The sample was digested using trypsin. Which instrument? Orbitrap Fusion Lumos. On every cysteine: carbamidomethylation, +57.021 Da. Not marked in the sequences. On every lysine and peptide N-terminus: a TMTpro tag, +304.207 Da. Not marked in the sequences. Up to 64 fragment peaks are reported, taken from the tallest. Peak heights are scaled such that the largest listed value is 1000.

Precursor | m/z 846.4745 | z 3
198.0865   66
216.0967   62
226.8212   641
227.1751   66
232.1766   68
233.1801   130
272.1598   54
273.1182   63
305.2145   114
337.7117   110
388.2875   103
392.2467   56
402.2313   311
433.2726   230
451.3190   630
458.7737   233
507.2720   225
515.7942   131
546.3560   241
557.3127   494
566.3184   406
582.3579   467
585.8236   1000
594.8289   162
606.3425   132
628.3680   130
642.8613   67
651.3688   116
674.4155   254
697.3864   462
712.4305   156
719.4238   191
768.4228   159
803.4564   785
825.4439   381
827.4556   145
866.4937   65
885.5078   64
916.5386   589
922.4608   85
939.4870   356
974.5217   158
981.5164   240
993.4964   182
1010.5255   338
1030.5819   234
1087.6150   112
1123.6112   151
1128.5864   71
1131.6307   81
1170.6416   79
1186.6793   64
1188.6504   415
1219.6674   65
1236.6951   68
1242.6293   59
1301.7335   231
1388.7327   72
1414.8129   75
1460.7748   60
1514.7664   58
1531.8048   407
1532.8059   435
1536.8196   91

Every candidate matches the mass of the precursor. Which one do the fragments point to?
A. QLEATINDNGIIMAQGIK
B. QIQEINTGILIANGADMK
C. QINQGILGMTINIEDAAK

Option B.

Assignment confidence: probable, 90%
Assigned peaks: 451.3190 (y1) | 582.3579 (y2) | 697.3864 (y3) | 768.4228 (y4) | 825.4439 (y5) | 939.4870 (y6) | 1010.5255 (y7) | 1123.6112 (y8) | 1236.6951 (y9) | 433.2726 (b1) | 546.3560 (b2) | 674.4155 (b3) | 803.4564 (b4) | 916.5386 (b5) | 1030.5819 (b6) | 1131.6307 (b7) | 1188.6504 (b8) | 1301.7335 (b9) | 1414.8129 (b10) | 922.4608 (y6-NH3) | 993.4964 (y7-NH3) | 1219.6674 (y9-NH3) | 1170.6416 (b8-H2O) | 198.0865 (NT-H2O internal) | 216.0967 (NT internal) | 227.1751 (IL internal) | 272.1598 (TGI internal) | 273.1182 (NTG internal) | 305.2145 (cleaved tag)